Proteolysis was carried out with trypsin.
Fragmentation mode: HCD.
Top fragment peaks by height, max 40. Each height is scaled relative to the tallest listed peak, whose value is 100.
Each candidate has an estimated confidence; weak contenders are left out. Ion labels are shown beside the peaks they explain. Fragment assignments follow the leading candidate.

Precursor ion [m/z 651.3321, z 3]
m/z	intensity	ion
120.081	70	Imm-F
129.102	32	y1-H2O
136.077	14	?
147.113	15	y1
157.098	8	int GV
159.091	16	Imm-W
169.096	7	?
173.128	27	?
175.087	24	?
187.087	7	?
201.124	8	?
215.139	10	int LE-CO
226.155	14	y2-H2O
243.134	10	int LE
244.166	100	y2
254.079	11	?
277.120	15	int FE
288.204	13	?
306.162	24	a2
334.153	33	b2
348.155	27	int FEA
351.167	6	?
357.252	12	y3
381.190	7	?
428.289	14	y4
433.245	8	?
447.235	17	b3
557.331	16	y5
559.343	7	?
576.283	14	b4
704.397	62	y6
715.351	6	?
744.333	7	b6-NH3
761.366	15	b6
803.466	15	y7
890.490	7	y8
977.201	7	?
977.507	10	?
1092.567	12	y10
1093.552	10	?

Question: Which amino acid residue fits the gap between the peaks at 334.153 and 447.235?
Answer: Gap 113.082: leucine or isoleucine (L/I), residue mass 113.084.

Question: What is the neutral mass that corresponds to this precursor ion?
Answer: The neutral mass is 1950.974 Da, from (m/z − 1.00728) × 3.

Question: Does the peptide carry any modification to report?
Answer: Nope.

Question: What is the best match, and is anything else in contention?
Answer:
1) FWLEQGVDSSVFEALPK (99%)

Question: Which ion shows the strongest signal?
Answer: The peak at m/z 244.166 comes from y2, that is, the last 2 residues (PK), charge 1+.

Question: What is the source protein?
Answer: Out at first protein homolog (OAF, Q86UD1), residues 178 to 194.

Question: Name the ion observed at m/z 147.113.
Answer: It is y1 at m/z 147.113: the last residue (K), charge 1+.